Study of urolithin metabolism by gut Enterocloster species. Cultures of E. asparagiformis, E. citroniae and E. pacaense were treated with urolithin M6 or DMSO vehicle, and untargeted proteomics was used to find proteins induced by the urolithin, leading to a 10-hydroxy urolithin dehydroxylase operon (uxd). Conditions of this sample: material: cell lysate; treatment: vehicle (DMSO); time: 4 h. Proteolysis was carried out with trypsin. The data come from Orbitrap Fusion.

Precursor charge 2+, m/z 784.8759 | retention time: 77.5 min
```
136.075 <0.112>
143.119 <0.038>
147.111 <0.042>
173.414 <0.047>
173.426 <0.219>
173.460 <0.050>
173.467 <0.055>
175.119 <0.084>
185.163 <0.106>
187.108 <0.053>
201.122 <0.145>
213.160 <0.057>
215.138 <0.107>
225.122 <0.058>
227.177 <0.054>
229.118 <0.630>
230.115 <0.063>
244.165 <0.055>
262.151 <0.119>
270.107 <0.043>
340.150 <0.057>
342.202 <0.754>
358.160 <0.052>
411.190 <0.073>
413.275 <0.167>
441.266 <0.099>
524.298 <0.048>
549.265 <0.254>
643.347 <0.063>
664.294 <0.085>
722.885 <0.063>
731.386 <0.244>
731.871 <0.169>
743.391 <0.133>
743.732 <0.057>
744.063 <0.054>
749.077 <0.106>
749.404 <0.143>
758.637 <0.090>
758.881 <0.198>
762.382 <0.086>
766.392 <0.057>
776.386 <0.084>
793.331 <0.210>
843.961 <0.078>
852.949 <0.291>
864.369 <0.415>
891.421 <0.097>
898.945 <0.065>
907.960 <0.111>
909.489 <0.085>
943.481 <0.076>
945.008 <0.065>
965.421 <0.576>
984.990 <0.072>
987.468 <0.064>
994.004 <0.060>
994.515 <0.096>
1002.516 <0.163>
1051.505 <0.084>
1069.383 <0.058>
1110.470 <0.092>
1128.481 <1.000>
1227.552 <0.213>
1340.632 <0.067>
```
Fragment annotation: y1 = 175.12 | y2 = 262.15 | y5 = 549.27 | y6 = 664.29 | y7 = 793.33 | y8 = 864.37 | y9 = 965.42 | y10 = 1128.48 | y11 = 1227.55 | y12 = 1340.63 | b2 = 229.12 | b3 = 342.20 | b4 = 441.27 | y10-18 = 1110.47 | a2 = 201.12 | a4 = 413.28 | internal-LV-28 = 185.16 | internal-LV = 213.16 | imm(Y) = 136.08
Sequence: VELVYTAEDGTESR (99%)
Elemental formula: C66H105N17O27
Calculated mass: 1567.7366 Da
Intensity explained: 56%
Cleavages seen: 10 of 13
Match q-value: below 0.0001
Order taken from the database: V1-E2, G10-E12